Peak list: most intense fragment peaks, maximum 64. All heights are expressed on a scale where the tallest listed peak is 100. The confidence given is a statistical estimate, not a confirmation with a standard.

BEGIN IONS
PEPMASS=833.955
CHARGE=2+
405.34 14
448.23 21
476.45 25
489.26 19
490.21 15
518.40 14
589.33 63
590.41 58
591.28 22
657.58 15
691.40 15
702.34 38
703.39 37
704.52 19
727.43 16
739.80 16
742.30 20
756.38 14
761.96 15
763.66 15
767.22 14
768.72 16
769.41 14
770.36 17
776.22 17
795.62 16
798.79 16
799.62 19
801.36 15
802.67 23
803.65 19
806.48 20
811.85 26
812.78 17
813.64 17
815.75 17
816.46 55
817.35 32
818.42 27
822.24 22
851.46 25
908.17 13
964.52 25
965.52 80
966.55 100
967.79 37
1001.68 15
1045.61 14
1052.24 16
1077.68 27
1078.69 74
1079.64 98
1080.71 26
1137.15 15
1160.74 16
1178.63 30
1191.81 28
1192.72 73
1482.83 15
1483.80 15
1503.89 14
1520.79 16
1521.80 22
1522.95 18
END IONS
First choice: AIAGYLLDFLTNEVK
ID confidence: 0.99
Modified residues: none
Cleavages seen: 9 of 14
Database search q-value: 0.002
Ion assignments: 448.23 [a(5)]; 476.45 [b(5)]; 489.26 [y(4)]; 589.33 [b(6)]; 702.34 [b(7)]; 798.79 [y(14)^2]; 964.52 [b(9)]; 965.52 [y(8)]; 1077.68 [b(10)]; 1078.69 [y(9)]; 1160.74 [b(11)-H2O]; 1178.63 [b(11)]; 1191.81 [y(10)]; 1482.83 [y(13)]; 1483.80 [y(13) 13C]; 1520.79 [b(14)]

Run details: Ancient human dental calculus specimens were analysed to compare how the demineralisation acid (EDTA or HCl) and the protein extraction method (ultrafiltration, acetone precipitation or SP3 magnetic beads) affect recovered proteome complexity and sequence coverage. Soluble and insoluble (GuHCl) protein fractions were processed separately or pooled, with extraction blanks run alongside. Sample details: organism: Homo sapiens; material: ancient dental calculus. Proteolytic enzyme: trypsin. Fragment masses are of low resolution, good to about 0.5 m/z.